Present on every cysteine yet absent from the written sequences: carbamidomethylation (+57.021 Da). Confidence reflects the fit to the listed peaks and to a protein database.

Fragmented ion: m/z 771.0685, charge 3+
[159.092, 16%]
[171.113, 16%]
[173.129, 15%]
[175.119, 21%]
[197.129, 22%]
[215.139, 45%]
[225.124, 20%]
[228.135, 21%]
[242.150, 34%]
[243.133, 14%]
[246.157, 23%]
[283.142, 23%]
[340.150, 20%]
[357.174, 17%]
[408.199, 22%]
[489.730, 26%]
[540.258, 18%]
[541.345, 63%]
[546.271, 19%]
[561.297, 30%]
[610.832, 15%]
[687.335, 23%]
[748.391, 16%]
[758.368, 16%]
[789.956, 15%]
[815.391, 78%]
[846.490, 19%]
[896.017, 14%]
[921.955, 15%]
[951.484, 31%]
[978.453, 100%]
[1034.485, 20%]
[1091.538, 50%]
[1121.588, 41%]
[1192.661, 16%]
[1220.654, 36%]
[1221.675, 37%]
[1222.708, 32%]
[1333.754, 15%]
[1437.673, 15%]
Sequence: FGRWSFLGLGVLYGAFHNNR - 90%
Mods: none
Molecular formula: C110H155N31O25
Mass error: +1.1 ppm
Explained intensity: 55%
Backbone bonds with an ion: 9 of 19
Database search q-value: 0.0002
Protein: ATP synthase F(0) complex subunit e, mitochondrial (PSYICH_LOCUS9046, A0A9P0CTY7)
Location: 17-36
Species: Psylliodes chrysocephalus
Residues the ladder does not order: F1-G8, L9-G10, H17-N19
What each peak is:
978.45  y8
815.39  y7
1091.54  y9
1121.59  b10
1220.65  b11
951.48  b8
561.30  b10++
489.73  y8++
687.34  y5
408.20  y7++
175.12  y1
228.14  internal GLG
546.27  y9++
540.26  y4
159.09  W immonium
171.11  internal LG
1192.66  a11
758.37  y6
610.83  b11++

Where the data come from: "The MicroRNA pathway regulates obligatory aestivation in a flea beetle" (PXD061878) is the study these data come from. Sample organism: Psylliodes chrysocephalus. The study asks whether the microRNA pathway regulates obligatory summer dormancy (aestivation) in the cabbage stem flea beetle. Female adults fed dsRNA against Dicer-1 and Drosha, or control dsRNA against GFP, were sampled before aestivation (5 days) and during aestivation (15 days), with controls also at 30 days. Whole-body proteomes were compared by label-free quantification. Experimental condition: material: whole body, adult females (pool of 4). Proteins were subjected to digestion with trypsin. Note that the data were acquired on Q Exactive with HCD fragmentation.